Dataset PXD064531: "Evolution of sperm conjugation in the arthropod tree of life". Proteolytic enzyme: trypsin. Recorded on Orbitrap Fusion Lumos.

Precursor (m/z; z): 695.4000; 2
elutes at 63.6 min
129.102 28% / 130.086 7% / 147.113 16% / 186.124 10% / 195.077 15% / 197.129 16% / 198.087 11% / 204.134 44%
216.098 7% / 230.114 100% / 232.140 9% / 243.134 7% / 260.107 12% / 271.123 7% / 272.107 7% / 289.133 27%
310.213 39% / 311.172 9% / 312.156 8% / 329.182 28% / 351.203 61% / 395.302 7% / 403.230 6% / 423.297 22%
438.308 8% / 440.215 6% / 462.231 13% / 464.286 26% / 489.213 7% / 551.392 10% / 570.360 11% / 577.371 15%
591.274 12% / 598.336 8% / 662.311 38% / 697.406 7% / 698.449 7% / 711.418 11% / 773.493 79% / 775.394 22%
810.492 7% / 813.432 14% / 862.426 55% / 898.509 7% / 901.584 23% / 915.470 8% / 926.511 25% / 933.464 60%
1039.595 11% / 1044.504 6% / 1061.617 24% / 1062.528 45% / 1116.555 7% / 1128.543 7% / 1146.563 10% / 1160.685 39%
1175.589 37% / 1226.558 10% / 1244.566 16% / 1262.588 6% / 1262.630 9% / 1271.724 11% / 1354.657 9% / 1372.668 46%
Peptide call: TQVC(+57.02)KPVIIFGK, probability 0.99
Molecular formula: C64H108N16O16S
Monoisotopic mass: 1388.7850 Da
Mass error: +0.3 ppm
Explained intensity: 56%
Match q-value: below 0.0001
Observed mass: 1388.785 Da
Marked peaks:
129.102 28% = y1-H2O / 130.086 7% = y1-NH3 / 147.113 16% = y1 / 186.124 10% = y2-H2O / 195.077 15% = unknown / 197.129 16% = int. PV / 198.087 11% = unknown / 204.134 44% = y2
216.098 7% = unknown / 230.114 100% = b2 / 232.140 9% = unknown / 243.134 7% = unknown / 260.107 12% = int. VC(+57.02) / 271.123 7% = unknown / 272.107 7% = unknown / 289.133 27% = int. C(+57.02)K
310.213 39% = int. PVI / 311.172 9% = b3-H2O / 312.156 8% = b3-NH3 / 329.182 28% = b3 / 351.203 61% = y3 / 395.302 7% = unknown / 403.230 6% = unknown / 423.297 22% = int. PVII
438.308 8% = int. KPVI / 440.215 6% = unknown / 462.231 13% = unknown / 464.286 26% = y4 / 489.213 7% = b4 / 551.392 10% = unknown / 570.360 11% = unknown / 577.371 15% = y5
591.274 12% = unknown / 598.336 8% = unknown / 662.311 38% = unknown / 697.406 7% = unknown / 698.449 7% = unknown / 711.418 11% = unknown / 773.493 79% = y7 / 775.394 22% = unknown
810.492 7% = unknown / 813.432 14% = b7 / 862.426 55% = unknown / 898.509 7% = unknown / 901.584 23% = y8 / 915.470 8% = unknown / 926.511 25% = b8 / 933.464 60% = unknown
1039.595 11% = b9 / 1044.504 6% = unknown / 1061.617 24% = y9 / 1062.528 45% = unknown / 1116.555 7% = unknown / 1128.543 7% = unknown / 1146.563 10% = unknown / 1160.685 39% = y10
1175.589 37% = unknown / 1226.558 10% = unknown / 1244.566 16% = unknown / 1262.588 6% = unknown / 1262.630 9% = unknown / 1271.724 11% = y11-NH3 / 1354.657 9% = unknown / 1372.668 46% = unknown
Another precursor seems to contribute: QSLEASLAETEGR (2+, m/z 695.85): 216.098 -> b2 | 232.140 -> y2 | 462.231 -> y4 | 591.274 -> y5 | 662.311 -> y6 | 775.394 -> y7 | 862.426 -> y8 | 933.464 -> y9 | 1175.589 -> y11 | 1262.630 -> y12